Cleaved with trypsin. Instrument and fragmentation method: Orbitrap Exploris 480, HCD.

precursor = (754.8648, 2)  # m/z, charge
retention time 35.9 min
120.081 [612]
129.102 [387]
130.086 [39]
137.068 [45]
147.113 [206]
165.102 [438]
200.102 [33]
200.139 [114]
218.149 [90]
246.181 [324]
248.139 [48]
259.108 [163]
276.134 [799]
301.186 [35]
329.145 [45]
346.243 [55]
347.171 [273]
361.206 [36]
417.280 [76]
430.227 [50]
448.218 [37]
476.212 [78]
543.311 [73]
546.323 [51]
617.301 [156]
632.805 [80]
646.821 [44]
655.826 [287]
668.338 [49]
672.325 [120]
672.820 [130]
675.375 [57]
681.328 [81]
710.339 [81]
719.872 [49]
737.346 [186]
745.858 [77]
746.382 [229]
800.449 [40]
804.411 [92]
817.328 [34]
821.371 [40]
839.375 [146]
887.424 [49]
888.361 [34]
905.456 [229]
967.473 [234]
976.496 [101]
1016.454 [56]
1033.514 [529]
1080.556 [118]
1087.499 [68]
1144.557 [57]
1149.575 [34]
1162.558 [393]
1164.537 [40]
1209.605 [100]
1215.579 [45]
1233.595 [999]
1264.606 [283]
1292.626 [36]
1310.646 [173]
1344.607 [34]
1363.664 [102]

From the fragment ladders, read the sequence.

Converting the precursor at m/z 754.8648 (2+) to neutral mass gives 1507.715 Da.

We read the y series from the C-terminus, starting from water plus a proton (19.018):
y1 147.113: +128.095 = K
y2 218.149: +71.036 = A
y3 346.243: +128.094 = K
y4 417.280: +71.037 = A
y5 546.323: +129.043 = E
y6 675.375: +129.052 = E
y7 804.411: +129.036 = E
y8 905.456: +101.045 = T
y9 976.496: +71.040 = A
y10 1033.514: +57.018 = G
y11 1162.558: +129.044 = E
y12 1233.595: +71.037 = A
Delta (MH+ - last y): 275.13 = a gap, perhaps F + Q, or K + M(+15.99)

b series, read from the N-terminus, beginning at a proton (1.007):
b2 276.134: +275.127 = a gap, perhaps F + Q, or K + M(+15.99)
b3 347.171: +71.037 = A
b4 476.212: +129.041 = E

Partial sequence: (275.127 Da)AEGATEEEAKAK.

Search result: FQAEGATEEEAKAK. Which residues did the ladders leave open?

- FQ: calculated 275.127, observed 275.127
The whole peptide comes to 1507.715 Da, against 1507.715 measured.

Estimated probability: 99%
Fragment matches:
imm(F)	120.081
y1-H2O+	129.102
y1-NH3+	130.086
y1+	147.113
internal QA	200.102
y2+	218.149
a2+	248.139
b2-NH3+	259.108
b2+	276.134
internal QAE	329.145
y3+	346.243
b3+	347.171
y4+	417.280
a4+	448.218
b4+	476.212
y5+	546.323
y12++	617.301
y13-H2O++	672.325
y6+	675.375
y13++	681.328
precursor-H2O++	745.858
y7+	804.411
b8-NH3+	817.328
y8+	905.456
y9+	976.496
y10+	1033.514
y11-H2O+	1144.557
y11+	1162.558
y12-H2O+	1215.579
y12+	1233.595
b13-H2O+	1344.607
Another precursor seems to contribute: AKTEIKEGYEDVK (2+), giving b2+ 200.139, y2+ 246.181, b3+ 301.186, y3+ 361.206, b4+ 430.227, b5+ 543.311, y6+ 710.339, b7+ 800.449, y7+ 839.375, y8+ 967.473, y9+ 1080.556, b10+ 1149.575, y10+ 1209.605, b11+ 1264.606, y11+ 1310.646, b12+ 1363.664